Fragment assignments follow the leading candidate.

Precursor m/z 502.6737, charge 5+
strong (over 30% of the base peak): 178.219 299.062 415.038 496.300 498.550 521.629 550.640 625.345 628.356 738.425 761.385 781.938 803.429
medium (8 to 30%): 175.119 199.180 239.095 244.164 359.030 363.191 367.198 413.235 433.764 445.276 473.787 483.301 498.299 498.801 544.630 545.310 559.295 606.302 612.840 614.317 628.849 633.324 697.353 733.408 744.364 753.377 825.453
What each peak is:
mz,ion
175.119,y1 +R
496.300,y4 +AHI
625.345,y5 +E
738.425,y6 +L
433.764,y7++ +K
483.301,y8++ +V
733.408,y11++ +K(gg)EE
781.938,y12++ +P
521.629,y12+++
825.453,y13++ +S
550.640,y13+++
614.317,b5
761.385,b6 +F
744.364,b6-NH3
697.353,PK(gg)EEV internal
Best match: IKEENFVSPK(gg)EEVKLEAHIR
Probability: 0.98
Modified residues: a diglycine remnant of ubiquitin on K10 | Molecular formula: C111H181N31O35 | Monoisotopic mass: 2508.3336 Da | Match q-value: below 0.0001 | Residues the ladder does not order: I1-N5, K10-E12, A17-I19

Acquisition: The material is from Homo sapiens. Cleaved with trypsin. Fragmentation was carried out by HCD, with Orbitrap Fusion Lumos as the instrument.